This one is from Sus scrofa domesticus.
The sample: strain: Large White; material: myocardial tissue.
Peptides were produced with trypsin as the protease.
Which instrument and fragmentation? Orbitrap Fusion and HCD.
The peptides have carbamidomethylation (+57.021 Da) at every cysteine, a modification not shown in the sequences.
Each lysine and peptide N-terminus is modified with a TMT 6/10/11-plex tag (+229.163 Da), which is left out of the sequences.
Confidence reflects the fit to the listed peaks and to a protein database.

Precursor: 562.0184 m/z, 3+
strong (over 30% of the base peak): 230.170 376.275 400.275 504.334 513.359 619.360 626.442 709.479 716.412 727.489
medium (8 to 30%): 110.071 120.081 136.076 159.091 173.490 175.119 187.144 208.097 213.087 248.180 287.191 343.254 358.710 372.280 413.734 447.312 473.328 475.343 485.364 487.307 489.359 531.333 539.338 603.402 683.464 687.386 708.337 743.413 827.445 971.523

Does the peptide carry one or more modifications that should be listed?
None to report.

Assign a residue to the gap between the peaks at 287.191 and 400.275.
The residue mass of leucine or isoleucine (L/I) is 113.084, which matches the gap of 113.084.

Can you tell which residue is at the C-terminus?
K, lysine.

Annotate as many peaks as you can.
376.275 [y1 +K], 504.334 [y2 +Q], 619.360 [y3 +D], 716.412 [y4 +P], 358.710 [y4²⁺], 287.191 [b1 +G], 400.275 [b2 +L], 513.359 [b3 +L], 626.442 [b4 +L], 727.489 [b5 +T], 487.307 [y2-NH3], 827.445 [y5-NH3], 413.734 [y5-H2O²⁺], 709.479 [b5-H2O], 372.280 [a2], 485.364 [a3], 213.087 [internal-PD], 230.170 [tag ion]

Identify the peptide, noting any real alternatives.
GLLLTLQPDQK, probability 0.99

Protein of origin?
Lysosomal acid glucosylceramidase (GBA1, Q70KH2), residues 103 to 113 (other genes whose proteins hold it: 1).

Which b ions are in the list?
b1, b2, b3, b4 and b5.

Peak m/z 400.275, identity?
The ion b2 gives the peak at m/z 400.275; it corresponds to the first 2 residues (GL), charge 1+.